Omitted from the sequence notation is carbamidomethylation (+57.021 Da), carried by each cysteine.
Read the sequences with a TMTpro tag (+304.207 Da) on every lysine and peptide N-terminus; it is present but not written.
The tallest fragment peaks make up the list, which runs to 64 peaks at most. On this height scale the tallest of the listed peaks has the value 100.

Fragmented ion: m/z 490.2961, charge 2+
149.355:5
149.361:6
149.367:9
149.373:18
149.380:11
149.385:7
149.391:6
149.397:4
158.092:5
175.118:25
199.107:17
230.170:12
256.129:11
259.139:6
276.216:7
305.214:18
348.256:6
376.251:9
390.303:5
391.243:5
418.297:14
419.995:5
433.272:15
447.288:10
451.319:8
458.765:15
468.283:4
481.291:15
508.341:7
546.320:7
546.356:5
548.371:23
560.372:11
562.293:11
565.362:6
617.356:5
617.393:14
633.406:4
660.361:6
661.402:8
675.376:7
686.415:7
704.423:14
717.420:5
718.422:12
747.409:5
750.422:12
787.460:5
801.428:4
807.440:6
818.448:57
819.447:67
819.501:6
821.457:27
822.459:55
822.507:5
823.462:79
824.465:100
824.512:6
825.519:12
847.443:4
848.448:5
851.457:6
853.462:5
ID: LAAGSTR
Certainty: probable, 90%
Other candidates: -
Modified residues: only the fixed ones
Chemical formula: C35[13C]7H75N11[15N]2O13
Matched intensity: 17%
Cleavages seen: 5 of 6
Precursor neutral mass: 978.578 Da
Residues the ladder does not order: none
Peak labels:
175.118 y1 +R
562.293 y6
418.297 b1 +L
560.372 b3 +AA
617.393 b4 +G
704.423 b5 +S
158.092 y1-NH3
259.139 y2-NH3
686.415 b5-H2O
787.460 b6-H2O
390.303 a1
481.291 p-H2O++
305.214 tag ion

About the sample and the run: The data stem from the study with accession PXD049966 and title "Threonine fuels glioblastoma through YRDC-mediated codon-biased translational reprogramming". This sample is of Homo sapiens origin. Experimental condition: strain: GSC456; material: glioblastoma stem cells; health: glioblastoma; fraction: 04. Protein cleavage by trypsin. The spectra come from Orbitrap Fusion Lumos, and fragmentation was by HCD.